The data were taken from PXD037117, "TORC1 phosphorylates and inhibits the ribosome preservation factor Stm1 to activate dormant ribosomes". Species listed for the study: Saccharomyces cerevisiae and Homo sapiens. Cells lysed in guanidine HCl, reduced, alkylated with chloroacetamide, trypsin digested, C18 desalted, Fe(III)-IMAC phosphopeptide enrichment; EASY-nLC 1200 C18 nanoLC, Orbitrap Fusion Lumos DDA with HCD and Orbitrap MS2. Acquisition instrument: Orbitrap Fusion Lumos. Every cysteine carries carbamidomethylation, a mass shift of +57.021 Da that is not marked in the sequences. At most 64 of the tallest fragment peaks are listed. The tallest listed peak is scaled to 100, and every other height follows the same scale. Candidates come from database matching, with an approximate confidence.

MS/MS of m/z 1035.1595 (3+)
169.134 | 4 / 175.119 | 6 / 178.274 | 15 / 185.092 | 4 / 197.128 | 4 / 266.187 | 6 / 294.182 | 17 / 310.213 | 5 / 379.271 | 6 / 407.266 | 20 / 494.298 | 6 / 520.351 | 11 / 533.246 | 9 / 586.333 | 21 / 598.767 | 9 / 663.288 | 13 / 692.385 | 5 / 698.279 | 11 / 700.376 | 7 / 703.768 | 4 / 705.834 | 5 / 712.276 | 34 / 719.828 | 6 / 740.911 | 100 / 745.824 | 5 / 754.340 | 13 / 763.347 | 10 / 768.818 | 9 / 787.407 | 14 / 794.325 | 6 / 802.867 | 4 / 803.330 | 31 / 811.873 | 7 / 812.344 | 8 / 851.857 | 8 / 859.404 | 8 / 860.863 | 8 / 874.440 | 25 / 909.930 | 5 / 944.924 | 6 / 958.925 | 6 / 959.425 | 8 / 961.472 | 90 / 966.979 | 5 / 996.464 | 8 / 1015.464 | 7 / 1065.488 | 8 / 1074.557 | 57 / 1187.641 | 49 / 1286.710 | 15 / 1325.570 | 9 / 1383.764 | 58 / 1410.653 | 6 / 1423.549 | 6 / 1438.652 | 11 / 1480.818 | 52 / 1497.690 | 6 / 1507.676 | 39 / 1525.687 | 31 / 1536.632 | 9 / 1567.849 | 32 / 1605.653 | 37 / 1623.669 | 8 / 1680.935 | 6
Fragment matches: y15(2+) 740.911; y10 961.472; y14 1383.764; y11 1074.557; y15 1480.818; y12 1187.641; b14-18 1605.653; b12(2+) 712.276; y16 1567.849; b14-18(2+) 803.330; b14-98 1525.687; y9 874.440; y6 586.333; internal PPVL 407.266; internal PPV 294.182; y13 1286.710; y8 787.407; b12-98(2+) 663.288; internal PPVLI 520.351; b13-98 1438.652; b14-98(2+) 763.347; b13 1536.632; b11-98(2+) 598.767; b10-98(2+) 533.246; b13(2+) 768.818; b12-98 1325.570; b9 996.464; b14 1623.669; b17(2+) iso1 959.425; b8 859.404; b15(2+) 860.863; b10-98 1065.488; b15-18(2+) 851.857; y7 700.376; b15-98(2+) 811.873; b18(2+) 1015.464; y17 1680.935; b12 1423.549; b17(2+) 958.925; y1 175.119; b13-98(2+) 719.828; b17-98(2+) 909.930; internal PVL 310.213; y14(2+) 692.385; internal PV-28 169.134; internal SP 185.092; internal PV 197.128; b12-17(2+) 703.768
Proposed peptides:
#1 SSQASQNRHS[Phospho]MEISPPVLISSSNPTAAAR 60%
#2 SS[Phospho]QASQNRHSMEISPPVLISSSNPTAAAR 20%
#3 SSQAS[Phospho]QNRHSMEISPPVLISSSNPTAAAR 10%
#4 S[Phospho]SQASQNRHSMEISPPVLISSSNPTAAAR 10%